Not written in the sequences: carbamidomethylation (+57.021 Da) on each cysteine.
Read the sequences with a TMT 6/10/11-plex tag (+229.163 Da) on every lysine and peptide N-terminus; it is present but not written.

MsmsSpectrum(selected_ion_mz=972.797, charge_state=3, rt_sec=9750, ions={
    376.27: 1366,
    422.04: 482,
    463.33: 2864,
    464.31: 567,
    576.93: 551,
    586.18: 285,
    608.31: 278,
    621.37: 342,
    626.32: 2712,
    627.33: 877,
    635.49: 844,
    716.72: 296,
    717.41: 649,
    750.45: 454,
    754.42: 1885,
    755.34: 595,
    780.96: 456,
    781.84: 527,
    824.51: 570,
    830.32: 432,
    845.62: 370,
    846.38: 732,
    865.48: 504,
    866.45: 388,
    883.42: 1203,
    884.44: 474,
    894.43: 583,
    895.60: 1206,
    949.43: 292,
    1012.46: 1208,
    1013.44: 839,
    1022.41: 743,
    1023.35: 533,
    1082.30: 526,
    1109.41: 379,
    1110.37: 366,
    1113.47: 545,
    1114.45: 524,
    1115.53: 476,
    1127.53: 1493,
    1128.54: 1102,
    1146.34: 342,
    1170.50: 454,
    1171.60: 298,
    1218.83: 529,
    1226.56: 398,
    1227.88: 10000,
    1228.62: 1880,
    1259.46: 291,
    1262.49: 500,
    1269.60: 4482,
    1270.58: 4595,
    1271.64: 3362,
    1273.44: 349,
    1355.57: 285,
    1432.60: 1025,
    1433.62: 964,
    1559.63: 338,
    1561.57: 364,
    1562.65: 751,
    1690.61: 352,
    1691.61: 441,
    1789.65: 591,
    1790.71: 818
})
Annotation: 376.27 -> y1 | 463.33 -> y2 | 626.32 -> y3 | 754.42 -> y4 | 883.42 -> y5 | 1127.53 -> y7 | 1226.56 -> y8 | 1355.57 -> y9 | 824.51 -> y11^2 | 621.37 -> b3 | 750.45 -> b4 | 1113.47 -> b7 | 1170.50 -> b8 | 1269.60 -> b9 | 635.49 -> b9^2 | 1432.60 -> b10 | 1561.57 -> b11 | 1690.61 -> b12 | 895.60 -> b13^2 | 1227.88 -> b18^2 | 1270.58 -> b19^2 | 608.31 -> y3-H2O | 1012.46 -> y6 or b6 | 464.31 -> y2 M+1 | 627.33 -> y3 M+1 | 755.34 -> y4 M+1 | 884.44 -> y5 M+1 | 1128.54 -> y7 M+1 | 1171.60 -> b8 M+1 | 1433.62 -> b10 M+1 | 1691.61 -> b12 M+1
Best match: YEVEDFTGVYEEVDEEQYSK, 99%
Matched intensity: 68%
Bond coverage: 14 of 19
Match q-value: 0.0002
Stretches of unproven order: Y1-V3, D5-T7, D14-E15

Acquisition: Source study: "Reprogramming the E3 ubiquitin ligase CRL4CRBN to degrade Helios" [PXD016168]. organism=Homo sapiens. Sample details: run type: fraction series; strain: Jurkat; material: cells; health: T-cell acute lymphoblastic leukemia cell line; time: 4 hours; tmt channels: vehicle (DMSO) x3, ALV1 1 µM, ALV2 1 µM; fraction: 4. Protease: trypsin. Instrument and fragmentation method: Orbitrap Fusion Lumos, CID. Fragment tolerance: 0.5 m/z.